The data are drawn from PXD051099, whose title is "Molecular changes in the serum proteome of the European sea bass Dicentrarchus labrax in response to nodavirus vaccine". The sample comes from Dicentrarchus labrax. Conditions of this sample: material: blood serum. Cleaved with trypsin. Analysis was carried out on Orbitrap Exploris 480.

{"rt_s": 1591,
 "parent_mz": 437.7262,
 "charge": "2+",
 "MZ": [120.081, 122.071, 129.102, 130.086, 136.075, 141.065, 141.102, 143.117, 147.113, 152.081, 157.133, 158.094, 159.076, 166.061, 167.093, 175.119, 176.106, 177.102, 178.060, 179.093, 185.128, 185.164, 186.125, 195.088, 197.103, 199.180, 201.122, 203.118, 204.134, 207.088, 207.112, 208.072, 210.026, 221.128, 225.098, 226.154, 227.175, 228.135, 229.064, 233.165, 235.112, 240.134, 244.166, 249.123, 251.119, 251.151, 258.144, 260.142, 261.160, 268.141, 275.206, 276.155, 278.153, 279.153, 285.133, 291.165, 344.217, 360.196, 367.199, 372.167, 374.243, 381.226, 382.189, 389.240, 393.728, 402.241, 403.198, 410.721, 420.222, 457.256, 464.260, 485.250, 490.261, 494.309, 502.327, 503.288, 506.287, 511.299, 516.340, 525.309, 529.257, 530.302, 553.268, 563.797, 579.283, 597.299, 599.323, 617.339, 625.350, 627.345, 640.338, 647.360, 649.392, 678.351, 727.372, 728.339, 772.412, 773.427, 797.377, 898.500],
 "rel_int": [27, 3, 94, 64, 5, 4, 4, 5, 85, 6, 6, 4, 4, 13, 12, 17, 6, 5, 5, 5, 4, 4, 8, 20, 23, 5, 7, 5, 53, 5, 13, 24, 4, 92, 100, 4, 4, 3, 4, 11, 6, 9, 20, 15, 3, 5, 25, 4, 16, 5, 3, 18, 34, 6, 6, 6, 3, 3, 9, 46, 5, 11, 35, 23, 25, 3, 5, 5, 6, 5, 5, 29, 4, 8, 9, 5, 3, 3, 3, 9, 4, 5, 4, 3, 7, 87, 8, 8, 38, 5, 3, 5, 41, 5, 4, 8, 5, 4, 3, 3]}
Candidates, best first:
1) [Gln->pyro-Glu]-QRITDMK: 85%
2) none of these: 15%
PTMs: cyclisation to pyroglutamate on the N-terminus; Formula: C36H63N11O12S; Monoisotopic mass: 873.4378 Da; Share of listed intensity explained: 28%; Cleavages seen: 4 of 6; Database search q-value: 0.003; Protein match: Fibrinogen C-terminal domain-containing protein (fga, A0A8C4DM08); Location: 130-136; Species: Dicentrarchus labrax; Observed mass: 873.438 Da; Residues the ladder does not order: Q1-R2, T4-D5
Ion assignments: 129.102 y1-H2O | 130.086 y1-NH3 | 147.113 y1 | 260.142 y2-H2O | 268.141 b2 | 278.153 y2 | 381.226 b3 | 464.260 b4-H2O | 579.283 b5-H2O | 597.299 b5 | 728.339 b6